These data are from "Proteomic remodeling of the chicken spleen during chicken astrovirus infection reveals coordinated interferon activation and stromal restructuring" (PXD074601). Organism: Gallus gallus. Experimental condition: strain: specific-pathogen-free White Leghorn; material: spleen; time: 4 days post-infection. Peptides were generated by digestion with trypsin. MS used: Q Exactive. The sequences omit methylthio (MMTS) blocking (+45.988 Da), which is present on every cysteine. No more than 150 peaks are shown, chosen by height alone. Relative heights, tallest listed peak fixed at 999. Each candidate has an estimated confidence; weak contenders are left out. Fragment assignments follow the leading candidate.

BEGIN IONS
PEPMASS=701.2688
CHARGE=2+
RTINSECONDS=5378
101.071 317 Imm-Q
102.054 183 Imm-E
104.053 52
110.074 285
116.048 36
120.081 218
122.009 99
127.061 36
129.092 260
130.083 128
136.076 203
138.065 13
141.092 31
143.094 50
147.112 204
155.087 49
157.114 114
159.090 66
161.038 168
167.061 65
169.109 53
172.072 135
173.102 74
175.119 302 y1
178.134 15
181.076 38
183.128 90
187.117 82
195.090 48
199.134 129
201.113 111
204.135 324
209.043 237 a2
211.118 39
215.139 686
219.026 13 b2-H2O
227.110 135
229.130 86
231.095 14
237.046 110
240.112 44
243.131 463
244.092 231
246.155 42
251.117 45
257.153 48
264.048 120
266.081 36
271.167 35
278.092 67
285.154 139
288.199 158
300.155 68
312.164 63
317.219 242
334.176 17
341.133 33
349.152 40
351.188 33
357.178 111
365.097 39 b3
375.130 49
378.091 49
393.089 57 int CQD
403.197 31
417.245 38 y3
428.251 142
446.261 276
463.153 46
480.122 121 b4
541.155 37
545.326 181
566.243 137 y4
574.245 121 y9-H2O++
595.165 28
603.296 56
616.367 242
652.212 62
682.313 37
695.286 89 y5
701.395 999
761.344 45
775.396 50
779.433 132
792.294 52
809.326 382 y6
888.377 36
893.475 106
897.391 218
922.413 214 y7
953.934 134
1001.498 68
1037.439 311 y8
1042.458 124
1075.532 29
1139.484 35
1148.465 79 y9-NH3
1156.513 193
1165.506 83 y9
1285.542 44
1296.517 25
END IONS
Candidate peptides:
  SCQDINECEIR (almost certain, 99%)
PTMs: only the fixed ones; Monoisotopic mass: 1400.5193 Da; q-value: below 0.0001; Protein match: Fibulin-5 (FBLN5, A0A8V0YRR6); Location: 276-286; Taxon: Gallus gallus; Order not fixed by the main ion series: S1-C2, E9-I10
Probable co-eluting peptide: IENCNYAVELGK, charge 2, m/z 699.82; its peaks: 147.112 y1 | 204.135 y2 | 317.219 y3 | 357.178 b3 | 446.261 y4 | 545.326 y5 | 616.367 y6 | 779.433 y7 | 893.475 y8 | 1156.513 y10